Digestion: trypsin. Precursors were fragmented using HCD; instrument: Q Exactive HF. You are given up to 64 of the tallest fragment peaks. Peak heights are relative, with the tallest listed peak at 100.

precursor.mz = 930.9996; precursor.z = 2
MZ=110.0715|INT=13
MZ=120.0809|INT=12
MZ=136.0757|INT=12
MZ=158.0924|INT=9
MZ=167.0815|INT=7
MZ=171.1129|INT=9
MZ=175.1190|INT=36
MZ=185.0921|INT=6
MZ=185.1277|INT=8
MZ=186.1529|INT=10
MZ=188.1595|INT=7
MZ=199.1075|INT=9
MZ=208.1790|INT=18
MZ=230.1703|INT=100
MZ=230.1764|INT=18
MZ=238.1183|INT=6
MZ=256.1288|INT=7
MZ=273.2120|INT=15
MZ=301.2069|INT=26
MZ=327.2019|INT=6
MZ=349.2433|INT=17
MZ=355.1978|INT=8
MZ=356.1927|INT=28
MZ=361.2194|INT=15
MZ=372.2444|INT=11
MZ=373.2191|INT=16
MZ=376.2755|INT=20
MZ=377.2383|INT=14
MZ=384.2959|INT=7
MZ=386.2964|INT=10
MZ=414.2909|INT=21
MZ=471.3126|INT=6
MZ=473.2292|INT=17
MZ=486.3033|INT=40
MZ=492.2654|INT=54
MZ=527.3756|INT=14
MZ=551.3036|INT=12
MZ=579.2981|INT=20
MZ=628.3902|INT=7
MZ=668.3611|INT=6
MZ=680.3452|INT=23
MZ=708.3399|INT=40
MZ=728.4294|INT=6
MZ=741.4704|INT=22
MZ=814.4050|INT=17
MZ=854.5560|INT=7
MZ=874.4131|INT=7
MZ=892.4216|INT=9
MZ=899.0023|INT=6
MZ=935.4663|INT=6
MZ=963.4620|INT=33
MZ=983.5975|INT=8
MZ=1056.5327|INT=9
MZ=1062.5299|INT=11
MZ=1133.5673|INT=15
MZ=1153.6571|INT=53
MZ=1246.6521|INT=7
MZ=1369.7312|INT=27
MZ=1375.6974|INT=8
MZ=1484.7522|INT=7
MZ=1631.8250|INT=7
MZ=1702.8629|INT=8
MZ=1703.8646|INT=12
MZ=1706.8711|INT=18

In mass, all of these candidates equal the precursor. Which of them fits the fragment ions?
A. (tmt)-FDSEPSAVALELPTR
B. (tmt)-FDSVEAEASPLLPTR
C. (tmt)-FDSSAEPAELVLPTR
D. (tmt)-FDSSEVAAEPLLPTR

A, i.e. (tmt)-FDSEPSAVALELPTR. Looking at matched b and y ions, we get 17 for A, 9 for B, 10 for C and 9 for D.

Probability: 0.99
What each peak is: 120.0809 = imm(F) | 158.0924 = y1-NH3+ | 167.0815 = int PS-H2O | 171.1129 = int AV | 175.1190 = y1+ | 185.0921 = int PS | 185.1277 = int AL | 199.1075 = int PT | 230.1703 = cleaved tag | 238.1183 = int PSA-H2O | 256.1288 = int PSA | 349.2433 = a1+ | 355.1978 = int PSAV | 356.1927 = y3-NH3+ | 373.2191 = y3+ | 377.2383 = b1+ | 486.3033 = y4+ | 492.2654 = b2+ | 551.3036 = a3+ | 579.2981 = b3+ | 680.3452 = a4+ | 708.3399 = b4+ | 728.4294 = y6+ | 874.4131 = b6-H2O+ | 892.4216 = b6+ | 935.4663 = a7+ | 963.4620 = b7+ | 1062.5299 = b8+ | 1133.5673 = b9+ | 1153.6571 = y11+ | 1246.6521 = b10+ | 1369.7312 = y13+ | 1375.6974 = b11+ | 1484.7522 = y14+